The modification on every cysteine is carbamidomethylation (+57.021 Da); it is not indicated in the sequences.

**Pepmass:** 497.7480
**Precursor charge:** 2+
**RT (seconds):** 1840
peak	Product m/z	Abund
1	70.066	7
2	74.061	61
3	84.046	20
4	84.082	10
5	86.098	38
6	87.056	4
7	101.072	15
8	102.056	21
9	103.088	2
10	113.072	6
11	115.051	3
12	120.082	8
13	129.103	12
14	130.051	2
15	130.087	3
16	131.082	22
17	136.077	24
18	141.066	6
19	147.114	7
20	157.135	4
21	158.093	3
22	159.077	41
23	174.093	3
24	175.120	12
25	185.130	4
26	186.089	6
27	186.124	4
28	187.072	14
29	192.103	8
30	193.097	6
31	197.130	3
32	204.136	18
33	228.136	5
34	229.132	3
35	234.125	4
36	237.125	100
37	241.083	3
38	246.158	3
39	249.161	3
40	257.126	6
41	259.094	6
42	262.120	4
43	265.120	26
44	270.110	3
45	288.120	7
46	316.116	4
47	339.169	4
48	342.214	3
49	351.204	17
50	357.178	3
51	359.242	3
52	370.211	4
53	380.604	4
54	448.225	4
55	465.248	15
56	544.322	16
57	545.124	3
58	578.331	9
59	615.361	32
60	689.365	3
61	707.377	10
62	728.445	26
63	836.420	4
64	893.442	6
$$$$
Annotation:
y1 147.114
y2 204.136
y3 351.204
y4 465.248
y5 578.331
y6 707.377
y7 836.420
y8 893.442
b2 159.077
b3 288.120
y1-H2O 129.103
y1-NH3 130.087
y2-H2O 186.124
y4-NH3 448.225
y6-H2O 689.365
b2-H2O 141.066
b3-H2O 270.110
a1 74.061
a2 131.082
int. GEE 316.116
int. EIN-H2O 339.169
int. EIN 357.178
immonium E-H2O 84.046
immonium K-NH3 84.082
immonium L/I 86.098
immonium N 87.056
immonium E 102.056
immonium F 120.082
Top candidate: TGEEINFGK (prob. 99%)
Mods: none; Chemical formula: C43H67N11O16; Precursor error: +4.7 ppm; Protein: Double-strand break repair protein MRE11 (MRE11, P49959); Protein positions: 408-416; Precursor neutral mass: 993.481 Da; Order not fixed by the main ion series: none

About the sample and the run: Sample species: Homo sapiens. Sample conditions: strain: Flp-In T-REx HEK293; material: cell lysate; genotype: stable expression of EGFP-CALCOCO1; treatment: bait: EGFP-CALCOCO1; extract: GFP immunoprecipitate. Digest: trypsin. Acquisition details: instrument Q Exactive, fragmentation HCD.